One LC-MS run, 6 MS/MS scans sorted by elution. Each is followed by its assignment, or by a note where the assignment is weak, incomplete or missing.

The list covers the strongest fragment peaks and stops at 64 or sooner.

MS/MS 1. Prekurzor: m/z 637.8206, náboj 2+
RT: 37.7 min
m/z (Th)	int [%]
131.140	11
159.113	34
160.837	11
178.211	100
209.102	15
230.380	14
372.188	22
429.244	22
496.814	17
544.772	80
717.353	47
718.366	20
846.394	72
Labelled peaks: 717.353 [y6], 846.394 [y7], 544.772 [y8^2], 429.244 [b3], 159.113 [a2], 372.188 [internal K[GG]E]
Likeliest peptide: SVK[GG]EAEDNIR (fairly confident)

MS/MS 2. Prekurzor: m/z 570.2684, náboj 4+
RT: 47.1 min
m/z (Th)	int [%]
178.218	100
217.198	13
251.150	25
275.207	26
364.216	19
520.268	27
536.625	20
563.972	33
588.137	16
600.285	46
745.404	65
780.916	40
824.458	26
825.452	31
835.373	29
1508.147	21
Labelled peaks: 835.373 [y6], 251.150 [b2], 520.268 [b9^2], 600.285 [b10^2]
Likeliest peptide: IHTGDRPYVC[Carbamidomethyl]PFDGC[Carbamidomethyl]NK[GG]K (tentative)

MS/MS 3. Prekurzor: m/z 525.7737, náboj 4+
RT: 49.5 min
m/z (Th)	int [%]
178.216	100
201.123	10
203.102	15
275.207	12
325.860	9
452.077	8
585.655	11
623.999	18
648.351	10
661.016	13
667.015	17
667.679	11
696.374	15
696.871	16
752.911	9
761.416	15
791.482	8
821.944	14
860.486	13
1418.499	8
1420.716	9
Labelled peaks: 275.207 [y2], 761.416 [y5], 860.486 [y6], 696.374 [y10^2], 752.911 [y11^2], 585.655 [y13^3], 623.999 [y14^3], 667.015 [y15^3], 203.102 [a2], 696.871 [y10^2 M+1]
Likeliest peptide: TEDIHLFQQQVK[GG]EDKK (fairly confident); else TEDIHLFQQQVKEDK[GG]K (doubtful)

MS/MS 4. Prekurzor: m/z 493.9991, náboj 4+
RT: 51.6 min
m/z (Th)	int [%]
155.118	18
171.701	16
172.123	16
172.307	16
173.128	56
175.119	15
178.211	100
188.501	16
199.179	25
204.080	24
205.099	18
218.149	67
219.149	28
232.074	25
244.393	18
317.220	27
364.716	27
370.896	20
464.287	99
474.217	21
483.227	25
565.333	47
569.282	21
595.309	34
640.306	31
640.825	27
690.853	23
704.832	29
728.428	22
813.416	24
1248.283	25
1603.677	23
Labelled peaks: 218.149 [y2], 317.220 [y3], 464.287 [y4], 565.333 [y5], 232.074 [b2], 474.217 [b3], 640.306 [b10^2], 704.832 [b11^2], 204.080 [a2]
Likeliest peptide: C[Carbamidomethyl]AK[GG]C[Carbamidomethyl]LHPLANETFVAK (fairly confident)

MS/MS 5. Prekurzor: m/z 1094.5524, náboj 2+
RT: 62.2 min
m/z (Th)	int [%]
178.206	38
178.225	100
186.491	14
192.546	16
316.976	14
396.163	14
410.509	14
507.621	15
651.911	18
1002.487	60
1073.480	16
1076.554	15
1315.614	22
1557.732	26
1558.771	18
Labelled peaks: 1073.480 [y9], 1315.614 [y10], 1557.732 [y12], 1002.487 [y16^2]
Likeliest peptide: IAPYSVEIK[GG]NTC[Carbamidomethyl]TSVYTK (tentative)

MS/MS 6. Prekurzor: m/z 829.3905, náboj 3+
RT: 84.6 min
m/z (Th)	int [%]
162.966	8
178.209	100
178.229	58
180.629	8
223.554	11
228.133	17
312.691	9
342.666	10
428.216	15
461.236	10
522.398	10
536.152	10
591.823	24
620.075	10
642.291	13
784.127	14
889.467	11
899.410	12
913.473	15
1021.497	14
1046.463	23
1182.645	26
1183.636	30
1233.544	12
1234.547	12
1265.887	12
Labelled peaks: 642.291 [y5], 899.410 [y7], 1046.463 [y8]
Likeliest peptide: AQHQLGEFK[GG]TWFQEYMNSK (tentative)

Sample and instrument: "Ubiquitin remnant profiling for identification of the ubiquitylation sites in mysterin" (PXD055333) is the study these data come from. The sample analysed here came from Homo sapiens. Recorded for this sample: strain: HEK293T; material: cells; extract: K-ε-GG ubiquitin remnant peptide enrichment. Enzymatic digestion was performed using trypsin. Which instrument and fragmentation? Orbitrap Fusion Lumos and HCD.